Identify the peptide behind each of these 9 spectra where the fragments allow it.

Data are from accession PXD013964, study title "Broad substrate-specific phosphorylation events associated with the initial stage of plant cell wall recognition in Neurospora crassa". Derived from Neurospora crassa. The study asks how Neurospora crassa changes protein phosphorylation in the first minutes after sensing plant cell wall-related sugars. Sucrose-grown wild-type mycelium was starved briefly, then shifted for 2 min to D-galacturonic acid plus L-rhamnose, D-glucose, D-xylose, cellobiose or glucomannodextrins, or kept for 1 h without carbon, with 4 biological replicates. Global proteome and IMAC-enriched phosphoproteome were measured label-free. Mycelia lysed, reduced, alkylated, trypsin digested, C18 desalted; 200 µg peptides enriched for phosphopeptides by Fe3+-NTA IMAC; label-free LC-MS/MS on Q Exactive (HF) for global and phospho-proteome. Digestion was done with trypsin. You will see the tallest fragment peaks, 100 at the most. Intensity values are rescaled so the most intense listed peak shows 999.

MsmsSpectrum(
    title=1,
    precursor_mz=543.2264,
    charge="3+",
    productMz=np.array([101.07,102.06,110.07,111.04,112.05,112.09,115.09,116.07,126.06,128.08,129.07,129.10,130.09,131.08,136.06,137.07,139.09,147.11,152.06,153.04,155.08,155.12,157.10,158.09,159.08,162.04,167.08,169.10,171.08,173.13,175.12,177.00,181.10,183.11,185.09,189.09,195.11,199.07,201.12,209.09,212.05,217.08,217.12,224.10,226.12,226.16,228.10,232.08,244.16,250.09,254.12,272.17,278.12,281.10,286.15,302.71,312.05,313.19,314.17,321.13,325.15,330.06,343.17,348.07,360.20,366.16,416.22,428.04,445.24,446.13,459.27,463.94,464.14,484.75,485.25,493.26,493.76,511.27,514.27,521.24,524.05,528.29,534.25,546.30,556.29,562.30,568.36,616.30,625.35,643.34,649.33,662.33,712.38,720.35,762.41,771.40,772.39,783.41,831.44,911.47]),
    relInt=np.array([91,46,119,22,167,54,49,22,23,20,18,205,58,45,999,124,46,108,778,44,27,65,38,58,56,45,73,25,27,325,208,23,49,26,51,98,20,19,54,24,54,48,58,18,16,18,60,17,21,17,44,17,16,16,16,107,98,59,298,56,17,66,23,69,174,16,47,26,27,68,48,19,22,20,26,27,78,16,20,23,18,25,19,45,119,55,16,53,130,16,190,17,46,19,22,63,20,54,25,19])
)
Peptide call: TVS(+79.97)NHQAS(+79.97)PSVGGAR
Estimated probability: 90%
Runners-up: T(+79.97)VSNHQAS(+79.97)PSVGGAR (prob. 5%)
Precursor mass error: +1.3 ppm | Source protein: Oxysterol binding protein 1 (NCU00579, V5IQK7) | Order not fixed by the main ion series: T1-V2, S3-S8, G12-A14
Ion assignments (first sequence): y1 (175.12), y4 (360.20), y5 (459.27), y6 (546.30), y7 (643.34), b2 (201.12), y1-NH3 (158.09), y3-NH3 (286.15), y4-NH3 (343.17), y6-H2O (528.29), y7-H2O (625.35), y8-H3PO4 (712.38), y9-H3PO4 (783.41), y10-H3PO4 (911.47), b2-H2O (183.11), b5-H3PO4 (521.24), b6-H3PO4^2 (325.15), b7-H3PO4 (720.35), a2 (173.13), Q immonium (101.07), H immonium (110.07), R-NH3 immonium (112.09)

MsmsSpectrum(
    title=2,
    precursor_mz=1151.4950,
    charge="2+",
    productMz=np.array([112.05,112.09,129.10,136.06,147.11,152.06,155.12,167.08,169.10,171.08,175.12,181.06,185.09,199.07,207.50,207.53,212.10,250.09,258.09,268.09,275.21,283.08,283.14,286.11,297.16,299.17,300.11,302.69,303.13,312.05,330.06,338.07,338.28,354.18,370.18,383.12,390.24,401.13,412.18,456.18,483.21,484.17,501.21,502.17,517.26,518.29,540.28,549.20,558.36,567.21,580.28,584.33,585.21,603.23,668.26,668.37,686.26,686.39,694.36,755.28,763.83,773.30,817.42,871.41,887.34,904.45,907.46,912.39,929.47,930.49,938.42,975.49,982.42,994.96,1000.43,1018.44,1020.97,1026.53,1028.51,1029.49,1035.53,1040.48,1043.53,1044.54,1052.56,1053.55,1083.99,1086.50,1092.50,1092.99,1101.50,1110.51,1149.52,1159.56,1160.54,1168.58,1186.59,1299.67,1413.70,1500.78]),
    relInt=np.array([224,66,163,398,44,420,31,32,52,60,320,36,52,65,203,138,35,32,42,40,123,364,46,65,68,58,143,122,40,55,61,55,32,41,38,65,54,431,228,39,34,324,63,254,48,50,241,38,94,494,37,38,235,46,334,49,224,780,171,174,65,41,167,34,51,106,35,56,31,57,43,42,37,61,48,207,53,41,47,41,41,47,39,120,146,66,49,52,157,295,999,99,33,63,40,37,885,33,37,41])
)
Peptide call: (+42.01)-S(+79.97)SSDTTTSNIPNASMPAQDKK
Estimated probability: 75%
Runners-up: (+42.01)-SSSDTT(+79.97)TSNIPNASMPAQDKK (prob. 5%); (+42.01)-SSS(+79.97)DTTTSNIPNASMPAQDKK (prob. 5%)
Source protein: Uncharacterized protein (NCU03904, F5HED5)
Ion assignments (first sequence): y1 (147.11), y2 (275.21), y3 (390.24), y4 (518.29), y6 (686.39), y7 (817.42), y8 (904.45), y9 (975.49), y11 (1186.59), y12 (1299.67), y13 (1413.70), y14 (1500.78), y1-H2O (129.10), y6-H2O (668.37), y11-H2O (1168.58), y19-NH3^2 (994.96), b2-H3PO4 (199.07), b3-H3PO4 (286.11), b4-H3PO4 (401.13), b5-H3PO4 (502.17), b6-H3PO4 (603.23), b10-H3PO4 (1018.44), int PNA (283.14), int PAQ (297.16), int TSN (303.13), int PAQD (412.18), int PNASM (501.21), int PAQDK (540.28)

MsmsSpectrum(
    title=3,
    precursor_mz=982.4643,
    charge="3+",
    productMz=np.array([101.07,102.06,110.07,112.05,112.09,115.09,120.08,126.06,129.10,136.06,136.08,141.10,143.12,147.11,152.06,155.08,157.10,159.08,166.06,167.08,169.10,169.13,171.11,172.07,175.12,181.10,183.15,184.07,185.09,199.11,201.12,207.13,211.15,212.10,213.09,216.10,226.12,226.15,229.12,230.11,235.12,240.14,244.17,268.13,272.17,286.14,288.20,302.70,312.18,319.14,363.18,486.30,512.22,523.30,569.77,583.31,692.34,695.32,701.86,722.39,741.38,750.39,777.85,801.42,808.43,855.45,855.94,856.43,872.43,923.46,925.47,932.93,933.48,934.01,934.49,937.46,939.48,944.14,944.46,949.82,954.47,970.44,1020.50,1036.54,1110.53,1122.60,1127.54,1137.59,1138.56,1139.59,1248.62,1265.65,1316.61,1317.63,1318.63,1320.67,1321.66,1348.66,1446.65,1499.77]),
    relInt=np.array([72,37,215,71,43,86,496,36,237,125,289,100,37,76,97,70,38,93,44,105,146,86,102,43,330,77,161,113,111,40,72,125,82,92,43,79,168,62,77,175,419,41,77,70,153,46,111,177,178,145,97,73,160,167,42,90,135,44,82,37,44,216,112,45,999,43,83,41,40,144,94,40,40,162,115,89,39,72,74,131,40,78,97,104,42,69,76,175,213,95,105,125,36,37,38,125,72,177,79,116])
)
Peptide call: GRDNS(+79.97)VGSQSPAPLPHQTLDPTSPPGPR
Estimated probability: 45%
Runners-up: GRDNSVGSQS(+79.97)PAPLPHQTLDPTSPPGPR (prob. 40%); GRDNSVGS(+79.97)QSPAPLPHQTLDPTSPPGPR (prob. 15%)
Source protein: Uncharacterized protein (NCU04102, Q1K6V4)
Ion assignments (first sequence): y1 (175.12), y2 (272.17), y5 (523.30), y8 (808.43), y9 (923.46), y10 (1036.54), y11 (1137.59), y12 (1265.65), y13^2 (701.86), y14 (1499.77), y14^2 (750.39), y16^2 (855.45), b14 (1446.65), y12-NH3 (1248.62), y14-H2O^2 (741.38), b5-H3PO4 (512.22), b10-H3PO4 (970.44), b12-H3PO4^2 (569.77), b14-H3PO4 (1348.66), b20-H3PO4^2 (1020.50), p-H3PO4^3 (949.82), int PTS-H2O (268.13), int PTS (286.14), int PHQ (363.18), int PHQTLD (692.34), Q immonium (101.07), H immonium (110.07), R-NH3 immonium (112.09)

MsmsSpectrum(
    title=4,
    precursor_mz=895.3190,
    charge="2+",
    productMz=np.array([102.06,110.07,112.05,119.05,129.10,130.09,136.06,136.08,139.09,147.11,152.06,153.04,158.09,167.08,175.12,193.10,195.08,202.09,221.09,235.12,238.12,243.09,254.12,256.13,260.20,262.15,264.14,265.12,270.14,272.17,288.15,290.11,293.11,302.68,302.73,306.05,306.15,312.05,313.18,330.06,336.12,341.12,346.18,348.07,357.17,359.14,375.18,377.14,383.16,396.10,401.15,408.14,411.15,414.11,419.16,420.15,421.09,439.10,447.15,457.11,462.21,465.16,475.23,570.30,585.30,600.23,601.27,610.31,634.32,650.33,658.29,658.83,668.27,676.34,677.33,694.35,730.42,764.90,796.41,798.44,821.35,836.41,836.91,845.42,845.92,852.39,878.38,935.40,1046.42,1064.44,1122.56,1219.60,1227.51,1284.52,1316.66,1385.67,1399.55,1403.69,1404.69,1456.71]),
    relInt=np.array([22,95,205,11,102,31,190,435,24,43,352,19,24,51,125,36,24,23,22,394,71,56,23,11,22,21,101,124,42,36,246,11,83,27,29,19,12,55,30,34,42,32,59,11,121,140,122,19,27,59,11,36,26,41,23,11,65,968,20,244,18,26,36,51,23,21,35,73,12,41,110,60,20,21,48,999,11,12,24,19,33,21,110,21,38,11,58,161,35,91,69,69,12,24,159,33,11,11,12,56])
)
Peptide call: YEDGYEGGYGGS(+79.97)EGGGR
Estimated probability: 99%
Precursor mass error: -1.7 ppm | Source protein: Phospholipase (NCU06342, Q7S9W4) | Order not fixed by the main ion series: Y1-E2, Y5-S12
Ion assignments: y1 (175.12), y4 (346.18), y5 (475.23), b2 (293.11), b3 (408.14), b4 (465.16), y1-NH3 (158.09), y7-H3PO4 (601.27), y8-H3PO4 (658.29), y9-H3PO4 (821.35), y10-H3PO4 (878.38), y11-H3PO4 (935.40), y12-H3PO4 (1064.44), y13-H3PO4 (1227.51), y14-H3PO4 (1284.52), y15-H3PO4 (1399.55), b4-H2O (447.15), a2 (265.12), E immonium (102.06), Y immonium (136.08)

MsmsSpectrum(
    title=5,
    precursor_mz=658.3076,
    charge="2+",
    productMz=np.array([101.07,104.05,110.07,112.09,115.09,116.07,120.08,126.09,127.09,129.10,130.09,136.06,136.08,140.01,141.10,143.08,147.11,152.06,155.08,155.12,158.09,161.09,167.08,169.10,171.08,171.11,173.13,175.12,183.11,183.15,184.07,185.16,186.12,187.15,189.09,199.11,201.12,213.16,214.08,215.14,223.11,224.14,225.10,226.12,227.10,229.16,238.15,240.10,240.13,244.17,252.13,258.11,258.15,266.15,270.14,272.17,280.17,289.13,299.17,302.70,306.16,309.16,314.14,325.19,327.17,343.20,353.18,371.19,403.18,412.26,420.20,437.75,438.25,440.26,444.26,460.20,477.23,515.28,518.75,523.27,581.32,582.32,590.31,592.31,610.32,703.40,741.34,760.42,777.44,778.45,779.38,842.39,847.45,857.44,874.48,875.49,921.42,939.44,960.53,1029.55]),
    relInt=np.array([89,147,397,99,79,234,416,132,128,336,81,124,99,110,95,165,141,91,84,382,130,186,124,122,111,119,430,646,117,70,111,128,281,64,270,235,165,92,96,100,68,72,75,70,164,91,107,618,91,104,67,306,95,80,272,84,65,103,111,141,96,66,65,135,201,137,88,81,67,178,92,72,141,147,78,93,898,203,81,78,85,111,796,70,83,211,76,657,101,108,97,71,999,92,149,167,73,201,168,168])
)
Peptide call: STS(+79.97)LSGLIGNMR
Estimated probability: 99%
Precursor mass error: +0.3 ppm | Source protein: TGF beta receptor associated protein 1 (NCU04125, Q1K7M6) | Order not fixed by the main ion series: S1-T2
Ion assignments: y1 (175.12), y2 (306.16), y3 (420.20), y4 (477.23), y5 (590.31), y6 (703.40), y7 (760.42), y8 (847.45), y9 (960.53), b2 (189.09), y1-NH3 (158.09), y2-NH3 (289.13), y3-NH3 (403.18), y4-NH3 (460.20), y10-H3PO4 (1029.55), y10-H3PO4^2 (515.28), b2-H2O (171.08), b3-H3PO4 (258.11), b4-H3PO4 (371.19), a2 (161.09), int LSG-H2O (240.13), int LSG (258.15), M immonium (104.05), R-NH3 immonium (112.09)

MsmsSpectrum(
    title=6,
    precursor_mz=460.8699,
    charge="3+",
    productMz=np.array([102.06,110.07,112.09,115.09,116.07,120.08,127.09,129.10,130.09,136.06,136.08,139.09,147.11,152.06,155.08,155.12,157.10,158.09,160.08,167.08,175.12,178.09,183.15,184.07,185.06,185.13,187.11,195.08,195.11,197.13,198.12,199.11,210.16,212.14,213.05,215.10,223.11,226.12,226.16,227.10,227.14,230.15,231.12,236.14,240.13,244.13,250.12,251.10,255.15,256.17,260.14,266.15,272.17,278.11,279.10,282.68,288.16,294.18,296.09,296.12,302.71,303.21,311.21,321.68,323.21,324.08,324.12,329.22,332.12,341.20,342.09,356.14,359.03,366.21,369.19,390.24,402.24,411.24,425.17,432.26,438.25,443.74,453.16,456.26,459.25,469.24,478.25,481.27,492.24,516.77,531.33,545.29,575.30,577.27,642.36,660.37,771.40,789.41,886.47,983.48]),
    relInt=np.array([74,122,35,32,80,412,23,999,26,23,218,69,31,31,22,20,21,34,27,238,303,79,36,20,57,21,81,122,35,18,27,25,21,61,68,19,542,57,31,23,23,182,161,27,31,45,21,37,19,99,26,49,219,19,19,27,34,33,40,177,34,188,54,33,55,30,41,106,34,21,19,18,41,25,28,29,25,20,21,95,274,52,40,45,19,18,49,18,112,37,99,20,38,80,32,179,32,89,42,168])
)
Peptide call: SYDVDKHPS(+79.97)PR
Estimated probability: 99%
Precursor mass error: +0.6 ppm | Source protein: Submerged protoperithecia-1 (sub-1, V5ILJ3) | Order not fixed by the main ion series: S1-Y2, D3-S9
Ion assignments: y1 (175.12), y2 (272.17), b2 (251.10), y1-NH3 (158.09), y2-NH3 (255.15), y3-H3PO4 (341.20), y4-H3PO4 (438.25), y5-H3PO4 (575.30), y5-H3PO4^2 (288.16), y8-H3PO4^2 (459.25), y9-H3PO4^2 (516.77), a2 (223.11), H immonium (110.07), R-NH3 immonium (112.09), Y immonium (136.08)

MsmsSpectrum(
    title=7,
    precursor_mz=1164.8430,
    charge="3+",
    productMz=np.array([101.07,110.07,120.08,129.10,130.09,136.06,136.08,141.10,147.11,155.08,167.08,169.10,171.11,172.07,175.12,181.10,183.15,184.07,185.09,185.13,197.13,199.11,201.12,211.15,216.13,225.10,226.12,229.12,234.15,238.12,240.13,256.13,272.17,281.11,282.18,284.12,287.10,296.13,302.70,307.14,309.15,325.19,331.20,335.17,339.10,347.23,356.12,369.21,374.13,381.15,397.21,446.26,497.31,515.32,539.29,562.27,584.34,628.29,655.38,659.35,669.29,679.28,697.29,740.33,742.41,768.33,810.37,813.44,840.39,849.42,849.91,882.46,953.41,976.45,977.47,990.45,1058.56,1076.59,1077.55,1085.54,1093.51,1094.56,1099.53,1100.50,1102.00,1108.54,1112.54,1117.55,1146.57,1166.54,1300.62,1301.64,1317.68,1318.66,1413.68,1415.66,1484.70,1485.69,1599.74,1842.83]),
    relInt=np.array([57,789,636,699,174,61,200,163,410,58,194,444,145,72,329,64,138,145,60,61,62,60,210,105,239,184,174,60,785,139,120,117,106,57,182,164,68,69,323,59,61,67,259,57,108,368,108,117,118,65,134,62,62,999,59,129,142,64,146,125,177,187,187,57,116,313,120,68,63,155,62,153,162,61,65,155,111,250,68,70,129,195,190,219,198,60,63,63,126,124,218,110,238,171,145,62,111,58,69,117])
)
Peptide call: GNDSVSHANAFSLLADAGDHPGS(+79.97)PPSASAS(+79.97)PALSK
Estimated probability: 95%
Precursor mass error: +1.1 ppm | Source protein: MIF4G domain-containing protein (NCU07868, U9WGE0) | Order not fixed by the main ion series: G1-N2, V5-H7, N9-A10, F11-L14, A17-D19, P21-A27, S28-S30, P31-A32
Ion assignments: y1 (147.11), y2 (234.15), y3 (347.23), y5 (515.32), y8 (840.39), b2 (172.07), b3 (287.10), b4 (374.13), b7 (697.29), b8 (768.33), b10 (953.41), b14 (1413.68), b15 (1484.70), b16 (1599.74), b19 (1842.83), b20^2 (990.45), y1-H2O (129.10), y1-NH3 (130.09), y2-H2O (216.13), y4-NH3^2 (201.12), y5-H2O (497.31), y6-H3PO4 (584.34), y7-H3PO4 (655.38), y8-H3PO4 (742.41), y9-H3PO4 (813.44), y15-H3PO4 (1415.66), b4-H2O (356.12), b7-H2O (679.28), b23-H3PO4^2 (1102.00), a8 (740.33), int PA-CO (141.10), int PG (155.08), int PS-H2O (167.08), int PA (169.10), int PS (185.09), int LA (185.13), int SH (225.10), int PSA-H2O (238.12), int PSA (256.13), int PAL (282.18), int SHA (296.13), int PALS (369.21), int AGDH (381.15), H immonium (110.07), F immonium (120.08)

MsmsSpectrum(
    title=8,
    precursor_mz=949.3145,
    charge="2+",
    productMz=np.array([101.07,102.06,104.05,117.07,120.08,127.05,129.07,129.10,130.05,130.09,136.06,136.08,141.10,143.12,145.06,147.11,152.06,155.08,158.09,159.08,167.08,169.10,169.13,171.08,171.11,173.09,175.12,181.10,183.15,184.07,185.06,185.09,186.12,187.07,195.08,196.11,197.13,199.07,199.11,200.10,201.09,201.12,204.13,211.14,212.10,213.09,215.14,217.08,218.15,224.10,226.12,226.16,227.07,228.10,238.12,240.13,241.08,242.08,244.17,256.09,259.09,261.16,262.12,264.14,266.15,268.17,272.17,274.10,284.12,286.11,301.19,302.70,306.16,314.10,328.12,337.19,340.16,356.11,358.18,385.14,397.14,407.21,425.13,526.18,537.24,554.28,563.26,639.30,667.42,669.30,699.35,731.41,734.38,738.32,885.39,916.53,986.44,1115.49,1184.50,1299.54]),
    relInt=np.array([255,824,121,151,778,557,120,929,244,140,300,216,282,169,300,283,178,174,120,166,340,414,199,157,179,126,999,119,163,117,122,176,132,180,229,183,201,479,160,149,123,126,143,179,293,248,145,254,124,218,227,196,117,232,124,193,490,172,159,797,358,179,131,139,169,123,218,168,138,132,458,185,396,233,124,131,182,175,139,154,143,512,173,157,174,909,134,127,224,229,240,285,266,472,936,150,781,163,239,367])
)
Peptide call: GSEEDS(+79.97)ETFS(+79.97)DFTMR
Estimated probability: 90%
Runners-up: GS(+79.97)EEDSETFS(+79.97)DFTMR (prob. 10%)
Precursor mass error: -0.9 ppm | Source protein: 1,3-beta-glucan synthase (do, Q7S0A7) | Order not fixed by the main ion series: G1-S2, E4-S10
Ion assignments (first sequence): y1 (175.12), y2 (306.16), y3 (407.21), y4 (554.28), y5 (669.30), b2 (145.06), b3 (274.10), y1-NH3 (158.09), y6-H3PO4 (738.32), y7-H3PO4 (885.39), y8-H3PO4 (986.44), y9-H3PO4 (1115.49), b2-H2O (127.05), b3-H2O (256.09), b4-H2O (385.14), a2 (117.07), E immonium (102.06), M immonium (104.05), F immonium (120.08)

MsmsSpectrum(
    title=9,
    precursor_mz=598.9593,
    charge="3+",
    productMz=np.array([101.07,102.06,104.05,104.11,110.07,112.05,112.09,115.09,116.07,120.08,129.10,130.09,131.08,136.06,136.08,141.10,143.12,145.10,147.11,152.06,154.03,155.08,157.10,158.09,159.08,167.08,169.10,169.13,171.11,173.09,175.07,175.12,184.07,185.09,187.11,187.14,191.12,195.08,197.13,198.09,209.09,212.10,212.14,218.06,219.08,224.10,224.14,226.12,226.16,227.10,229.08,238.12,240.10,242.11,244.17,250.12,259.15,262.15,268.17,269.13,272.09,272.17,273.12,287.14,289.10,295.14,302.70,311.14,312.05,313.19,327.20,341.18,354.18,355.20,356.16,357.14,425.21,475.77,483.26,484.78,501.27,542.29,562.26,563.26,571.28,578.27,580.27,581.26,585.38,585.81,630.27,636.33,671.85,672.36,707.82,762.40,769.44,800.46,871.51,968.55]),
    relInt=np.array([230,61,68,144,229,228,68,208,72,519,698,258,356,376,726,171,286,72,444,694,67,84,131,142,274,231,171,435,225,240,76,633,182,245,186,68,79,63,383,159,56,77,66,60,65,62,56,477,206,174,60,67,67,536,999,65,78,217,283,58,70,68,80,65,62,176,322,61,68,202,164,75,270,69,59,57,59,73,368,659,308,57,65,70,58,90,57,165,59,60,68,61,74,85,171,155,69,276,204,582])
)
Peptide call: SAT(+79.97)LATSDPATERPGLK
Estimated probability: 85%
Runners-up: S(+79.97)ATLATSDPATERPGLK (prob. 10%)
Precursor mass error: +0.0 ppm | Source protein: Uncharacterized protein (NCU04102, Q1K6V4) | Order not fixed by the main ion series: S1-A2, T3-L4, T11-L16
Ion assignments (first sequence): y1 (147.11), y7 (800.46), y8 (871.51), y9 (968.55), y9^2 (484.78), y10^2 (542.29), y11^2 (585.81), y12^2 (636.33), y13^2 (671.85), b2 (159.08), y1-H2O (129.10), y1-NH3 (130.09), y9-H2O^2 (475.77), b3-H3PO4 (242.11), b4-H3PO4 (355.20), a2 (131.08), int PGL (268.17), E immonium (102.06), R-NH3 immonium (112.09)